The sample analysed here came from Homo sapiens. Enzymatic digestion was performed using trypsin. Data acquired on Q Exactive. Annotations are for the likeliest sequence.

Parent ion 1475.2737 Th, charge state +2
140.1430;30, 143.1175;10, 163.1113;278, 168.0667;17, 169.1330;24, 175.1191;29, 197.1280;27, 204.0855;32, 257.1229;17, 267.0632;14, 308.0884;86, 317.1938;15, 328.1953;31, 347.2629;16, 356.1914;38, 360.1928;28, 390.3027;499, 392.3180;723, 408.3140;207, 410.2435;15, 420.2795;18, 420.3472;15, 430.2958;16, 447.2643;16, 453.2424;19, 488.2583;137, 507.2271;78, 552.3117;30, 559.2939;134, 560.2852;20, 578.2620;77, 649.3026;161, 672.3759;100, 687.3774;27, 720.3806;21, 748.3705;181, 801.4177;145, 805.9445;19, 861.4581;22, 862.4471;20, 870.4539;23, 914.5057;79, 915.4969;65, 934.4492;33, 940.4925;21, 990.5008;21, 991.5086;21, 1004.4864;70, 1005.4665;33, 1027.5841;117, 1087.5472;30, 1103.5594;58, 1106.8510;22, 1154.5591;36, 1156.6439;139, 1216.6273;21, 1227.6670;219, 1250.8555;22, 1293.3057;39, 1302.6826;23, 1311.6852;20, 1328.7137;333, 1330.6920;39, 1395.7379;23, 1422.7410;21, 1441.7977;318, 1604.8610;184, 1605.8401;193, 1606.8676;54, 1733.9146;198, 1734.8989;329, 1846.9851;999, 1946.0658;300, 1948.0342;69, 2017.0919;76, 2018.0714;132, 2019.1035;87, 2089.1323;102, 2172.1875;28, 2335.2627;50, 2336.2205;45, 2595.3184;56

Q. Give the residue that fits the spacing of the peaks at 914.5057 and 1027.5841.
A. Spacing 113.0784 -> leucine or isoleucine (L/I), residue mass 113.0841.

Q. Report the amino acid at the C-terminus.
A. Arginine, i.e. R.

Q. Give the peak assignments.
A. y1 +R at 175.1191, y3 +AA at 317.1938, y5 +GN at 488.2583, y6 +A at 559.2939, y7 +L at 672.3759, y8 +E at 801.4177, y9 +L at 914.5057, y10 +I at 1027.5841, y11 +E at 1156.6439, y12 +A at 1227.6670, y13 +T at 1328.7137, y14 +L at 1441.7977, y15 +Y at 1604.8610, y16 +E at 1733.9146, y17 +L at 1846.9851, y18 +V at 1946.0658, y19 +A at 2017.0919, b5 at 356.1914, b6 +P at 453.2424, b7 +V at 552.3117, b11 at 1004.4864, b12 +V at 1103.5594, b13 +L at 1216.6273, y13-NH3 at 1311.6852, y17-NH3^2 at 915.4969, b11-CH4SO at 940.4925, a5 at 328.1953, PV-CO internal at 169.1330, PV internal at 197.1280, NAA internal at 257.1229, PVY internal at 360.1928, PVYM[Oxidation] internal at 507.2271, PVYM[Oxidation]A internal at 578.2620, PVYM[Oxidation]AA internal at 649.3026

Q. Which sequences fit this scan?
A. VGAGAPVYM[Oxidation]AAVLEYLTAEILELAGNAAR
Match confidence: 99%

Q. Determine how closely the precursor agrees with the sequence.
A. Against the calculated m/z of 1475.2731, the error is +0.4 ppm.

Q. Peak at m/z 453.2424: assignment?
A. The signal at m/z 453.2424 corresponds to b6, namely the first 6 residues (VGAGAP), charge 1+.